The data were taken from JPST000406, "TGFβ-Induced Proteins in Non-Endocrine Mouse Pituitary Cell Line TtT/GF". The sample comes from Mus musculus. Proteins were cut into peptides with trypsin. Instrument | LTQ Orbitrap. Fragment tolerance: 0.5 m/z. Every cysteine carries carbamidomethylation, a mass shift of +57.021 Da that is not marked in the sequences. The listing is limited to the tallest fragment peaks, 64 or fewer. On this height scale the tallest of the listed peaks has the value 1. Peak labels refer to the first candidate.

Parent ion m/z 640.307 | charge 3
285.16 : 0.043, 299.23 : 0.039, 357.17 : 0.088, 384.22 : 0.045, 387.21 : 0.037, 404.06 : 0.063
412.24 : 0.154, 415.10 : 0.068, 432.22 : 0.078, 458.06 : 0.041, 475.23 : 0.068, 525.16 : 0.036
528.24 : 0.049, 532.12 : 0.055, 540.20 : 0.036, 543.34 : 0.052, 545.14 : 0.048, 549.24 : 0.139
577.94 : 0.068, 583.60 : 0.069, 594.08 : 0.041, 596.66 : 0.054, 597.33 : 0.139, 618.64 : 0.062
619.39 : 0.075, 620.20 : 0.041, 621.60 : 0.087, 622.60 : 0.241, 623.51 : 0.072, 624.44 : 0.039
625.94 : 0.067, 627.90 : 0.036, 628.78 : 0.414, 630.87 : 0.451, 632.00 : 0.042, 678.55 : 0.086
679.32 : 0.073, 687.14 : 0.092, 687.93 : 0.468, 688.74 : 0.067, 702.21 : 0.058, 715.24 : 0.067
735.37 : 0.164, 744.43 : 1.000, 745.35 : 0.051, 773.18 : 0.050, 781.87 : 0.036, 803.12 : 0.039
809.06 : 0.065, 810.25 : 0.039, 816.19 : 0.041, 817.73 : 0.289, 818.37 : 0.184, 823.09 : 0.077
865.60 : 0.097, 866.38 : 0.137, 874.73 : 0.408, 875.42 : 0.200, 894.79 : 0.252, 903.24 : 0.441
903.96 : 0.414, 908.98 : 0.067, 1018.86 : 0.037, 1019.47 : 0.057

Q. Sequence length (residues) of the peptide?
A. 18 residues.

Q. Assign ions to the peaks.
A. y3 = 357.17, y11^2 = 549.24, y12^2 = 630.87, y13^2 = 687.93, y14^2 = 744.43, y15^2 = 817.73, y16^2 = 874.73, y17^2 = 903.24, b3 = 285.16, b4 = 432.22, b15^2 = 781.87, y14-18^2 = 735.37, b5-17 = 528.24, y16-17^2 or y16-18^2 = 866.38

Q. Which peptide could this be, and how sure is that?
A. IGNFLNYGSHTGDADGFK[+6.0201] - 99%

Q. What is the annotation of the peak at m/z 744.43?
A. The ion at m/z 744.43 is y14^2, corresponding to the last 14 residues (LNYGSHTGDADGFK), charge 2+.

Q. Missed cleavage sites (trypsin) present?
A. No site was missed.

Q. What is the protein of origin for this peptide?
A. Inverted formin-2 (Inf2, Q0GNC1), residues 797 to 814.

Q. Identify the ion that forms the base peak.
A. The peak at m/z 744.43 is y14^2: the last 14 residues (LNYGSHTGDADGFK), charge 2+.